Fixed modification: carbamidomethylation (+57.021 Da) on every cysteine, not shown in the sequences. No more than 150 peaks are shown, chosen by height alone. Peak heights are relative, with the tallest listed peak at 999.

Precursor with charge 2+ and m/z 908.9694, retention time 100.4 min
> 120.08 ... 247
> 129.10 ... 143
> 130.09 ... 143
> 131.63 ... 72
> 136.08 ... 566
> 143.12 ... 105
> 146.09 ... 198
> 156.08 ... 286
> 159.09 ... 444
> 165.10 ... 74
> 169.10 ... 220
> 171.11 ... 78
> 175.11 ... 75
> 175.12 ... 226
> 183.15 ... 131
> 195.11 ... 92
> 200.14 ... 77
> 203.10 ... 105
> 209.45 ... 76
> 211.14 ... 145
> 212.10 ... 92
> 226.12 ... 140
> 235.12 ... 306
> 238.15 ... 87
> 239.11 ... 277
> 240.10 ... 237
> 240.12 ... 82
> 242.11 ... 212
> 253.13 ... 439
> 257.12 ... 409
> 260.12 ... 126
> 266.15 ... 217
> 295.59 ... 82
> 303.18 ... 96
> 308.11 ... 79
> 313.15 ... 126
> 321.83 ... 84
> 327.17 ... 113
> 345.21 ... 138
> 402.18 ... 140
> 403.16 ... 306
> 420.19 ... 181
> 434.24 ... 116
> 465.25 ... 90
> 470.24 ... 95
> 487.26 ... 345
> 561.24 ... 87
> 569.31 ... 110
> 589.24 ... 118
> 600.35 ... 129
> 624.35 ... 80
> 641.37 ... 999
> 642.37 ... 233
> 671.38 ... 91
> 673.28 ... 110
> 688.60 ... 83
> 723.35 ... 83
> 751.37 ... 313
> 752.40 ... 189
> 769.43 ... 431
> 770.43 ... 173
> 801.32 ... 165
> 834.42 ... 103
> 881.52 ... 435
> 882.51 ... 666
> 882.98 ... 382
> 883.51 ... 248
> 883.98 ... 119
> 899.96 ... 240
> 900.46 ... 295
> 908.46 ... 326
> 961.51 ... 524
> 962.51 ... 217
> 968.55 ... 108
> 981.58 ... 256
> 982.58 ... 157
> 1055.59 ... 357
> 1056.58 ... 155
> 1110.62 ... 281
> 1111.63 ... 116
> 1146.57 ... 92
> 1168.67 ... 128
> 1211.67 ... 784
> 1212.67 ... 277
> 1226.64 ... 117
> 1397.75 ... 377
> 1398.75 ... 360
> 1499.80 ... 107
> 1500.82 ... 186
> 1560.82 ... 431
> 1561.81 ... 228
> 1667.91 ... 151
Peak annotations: y_5 = 641.37, y_10 = 1211.67, y_7 = 882.51, Y immonium = 136.08, W immonium = 159.09, y_12 = 1560.82, y_6 = 769.43, b_2 = 257.12, y_11 = 1397.75, y_11 iso1 = 1398.75, b_3-NH3 = 403.16, precursor-NH3^2 = 900.46, y_9 = 1110.62, b_2-H2O = 239.11, y_10 iso1 = 1212.67, y_8 = 981.58, y_7 iso1 = 883.51, precursor-H2O^2 = 899.96, b_2-NH3 = 240.10, y_5 iso1 = 642.37, y_12 iso1 = 1561.81, y_1 = 175.12, y_6-NH3 = 752.40, b_3 = 420.19, y_6 iso1 = 770.43, y_8 iso1 = 982.58, internal PL = 211.14, internal QP = 226.12, b_3-H2O = 402.18, internal PL-CO = 183.15, b_4-NH3 = 589.24, y_9 iso1 = 1111.63, y_2 = 303.18, b_2-H2O iso1 = 240.12
Peptide: QQYWTEVLQPLQQR
Assignment confidence: 99%
Formula: C82H125N23O24 | Calculated monoisotopic mass: 1815.9268 Da | Matched intensity: 52% | Cleavages seen: 10 of 13 | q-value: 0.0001 | Species: Homo sapiens | Stretches of unproven order: P10-Q12
Probably co-isolated: HVEVSQAPLPPAPAYLSSPLALPSQR (3+), giving b_4 = 465.25, y_4 = 487.26, y_5 = 600.35, y_6 = 671.38, b_7 = 751.37, y_8 = 881.52, b_9 = 961.51, y_9 = 968.55, y_10 = 1055.59, y_11 = 1168.67, b_12 = 1226.64, y_16 = 1667.91

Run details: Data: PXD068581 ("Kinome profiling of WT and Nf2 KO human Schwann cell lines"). Sample from Homo sapiens. Kinome profiling of an immortalized human Schwann cell line (02.3 2lambda) comparing a control line with three NF2 knockout clones generated by CRISPR-Cas9, to find kinases altered by NF2 loss in schwannoma models. Kinases were enriched by multiplexed inhibitor beads and measured by LC-MS/MS. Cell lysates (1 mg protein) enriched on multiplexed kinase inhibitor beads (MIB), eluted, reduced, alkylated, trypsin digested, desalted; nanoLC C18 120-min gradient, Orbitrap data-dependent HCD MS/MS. Digestion enzyme: trypsin. Which instrument and fragmentation? Q Exactive HF and HCD.